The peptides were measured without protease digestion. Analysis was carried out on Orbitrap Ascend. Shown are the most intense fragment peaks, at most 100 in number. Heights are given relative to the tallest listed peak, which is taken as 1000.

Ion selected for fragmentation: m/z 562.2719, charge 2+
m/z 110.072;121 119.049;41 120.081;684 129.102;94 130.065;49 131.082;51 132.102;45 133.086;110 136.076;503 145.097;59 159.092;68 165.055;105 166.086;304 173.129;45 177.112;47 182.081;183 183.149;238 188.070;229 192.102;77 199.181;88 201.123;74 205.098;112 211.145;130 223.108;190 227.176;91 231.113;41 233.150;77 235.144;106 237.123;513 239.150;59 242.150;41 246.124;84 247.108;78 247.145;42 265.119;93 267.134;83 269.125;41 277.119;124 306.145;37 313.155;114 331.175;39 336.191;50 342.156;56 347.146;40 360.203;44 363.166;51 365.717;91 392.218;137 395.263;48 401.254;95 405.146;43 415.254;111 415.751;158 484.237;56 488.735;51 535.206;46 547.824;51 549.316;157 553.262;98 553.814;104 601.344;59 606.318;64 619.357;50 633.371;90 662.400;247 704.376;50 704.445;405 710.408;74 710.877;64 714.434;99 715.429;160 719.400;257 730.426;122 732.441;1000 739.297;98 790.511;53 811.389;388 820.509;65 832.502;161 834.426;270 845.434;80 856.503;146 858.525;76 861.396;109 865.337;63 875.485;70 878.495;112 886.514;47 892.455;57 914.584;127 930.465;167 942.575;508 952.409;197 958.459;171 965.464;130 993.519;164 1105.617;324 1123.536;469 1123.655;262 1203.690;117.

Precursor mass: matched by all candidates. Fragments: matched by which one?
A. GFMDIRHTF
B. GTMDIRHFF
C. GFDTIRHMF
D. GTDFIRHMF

GTMDIRHFF (B).

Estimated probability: 0.99
Peak identities:
* 166.086 = y1
* 313.155 = y2
* 606.318 = y4
* 719.400 = y5
* 360.203 = y5++
* 834.426 = y6
* 965.464 = y7
* 405.146 = b4
* 811.389 = b7
* 958.459 = b8
* 131.082 = a2
* 930.465 = a8
* 553.262 = parent-H2O++
* 1123.536 = parent
* 110.072 = imm. H
* 120.081 = imm. F